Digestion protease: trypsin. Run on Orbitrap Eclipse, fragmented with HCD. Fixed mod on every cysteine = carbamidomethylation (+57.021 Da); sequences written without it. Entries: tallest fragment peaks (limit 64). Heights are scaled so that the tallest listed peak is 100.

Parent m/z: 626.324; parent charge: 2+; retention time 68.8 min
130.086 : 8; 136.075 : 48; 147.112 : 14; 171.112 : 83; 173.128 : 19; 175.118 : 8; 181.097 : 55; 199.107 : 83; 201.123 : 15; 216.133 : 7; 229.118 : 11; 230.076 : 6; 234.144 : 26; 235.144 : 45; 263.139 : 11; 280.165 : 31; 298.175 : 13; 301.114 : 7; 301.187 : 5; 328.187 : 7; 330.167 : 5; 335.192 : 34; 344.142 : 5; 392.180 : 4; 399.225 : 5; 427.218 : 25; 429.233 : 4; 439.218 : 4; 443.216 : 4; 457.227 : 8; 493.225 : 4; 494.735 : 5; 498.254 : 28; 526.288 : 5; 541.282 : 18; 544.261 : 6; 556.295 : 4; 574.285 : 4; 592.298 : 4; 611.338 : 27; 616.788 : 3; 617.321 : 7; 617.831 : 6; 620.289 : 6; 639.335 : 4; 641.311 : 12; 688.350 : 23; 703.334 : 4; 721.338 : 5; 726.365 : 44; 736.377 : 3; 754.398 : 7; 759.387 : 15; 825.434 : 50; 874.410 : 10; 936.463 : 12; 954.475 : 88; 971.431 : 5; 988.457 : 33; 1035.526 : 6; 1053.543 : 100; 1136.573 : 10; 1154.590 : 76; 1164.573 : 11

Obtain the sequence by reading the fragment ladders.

Precursor m/z 626.324 at 2+ works out to 1250.633 Da neutral mass.

Start at 19.018 (water plus a proton) and follow the y series from the C-terminus:
y1 147.112: +128.094 = K
y2 234.144: +87.032 = S
y3 335.192: +101.048 = T
y4 498.254: +163.062 = Y
y5 611.338: +113.084 = L/I
y6 726.365: +115.027 = D
y7 825.434: +99.069 = V
y8 954.475: +129.041 = E
y9 1053.543: +99.068 = V
y10 1154.590: +101.047 = T
MH+ exceeds the last y ion by 97.05, corresponding to P

The b-ion series, read from the N-terminus, with a start of 1.007 (one proton):
b2 199.107: +198.100 = a gap, perhaps P + T
b3 298.175: +99.068 = V
b4 427.218: +129.043 = E
b5 526.288: +99.070 = V
b6 641.311: +115.023 = D
b7 754.398: +113.087 = L/I

Answer: the peptide is PTVEVDLYTSK, with calculated mass 1250.639 Da. Telling L from I takes more than these masses.

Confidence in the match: 99%
Peak annotations: 130.086 y1-NH3 | 136.075 Y immonium | 147.112 y1 | 171.112 a2 | 173.128 internal-TV-CO | 181.097 b2-H2O | 199.107 b2 | 201.123 internal-TV | 216.133 y2-H2O | 229.118 internal-VE | 234.144 y2 | 280.165 b3-H2O | 298.175 b3 | 328.187 internal-VEV | 330.167 internal-TVE | 335.192 y3 | 344.142 internal-EVD | 392.180 internal-DLY | 399.225 a4 | 427.218 b4 | 429.233 internal-TVEV | 443.216 internal-VEVD | 457.227 internal-EVDL | 493.225 internal-DLYT | 498.254 y4 | 526.288 b5 | 611.338 y5 | 617.321 parent-H2O++ | 641.311 b6 | 726.365 y6 | 754.398 b7 | 825.434 y7 | 936.463 y8-H2O | 954.475 y8 | 1035.526 y9-H2O | 1053.543 y9 | 1136.573 y10-H2O | 1154.590 y10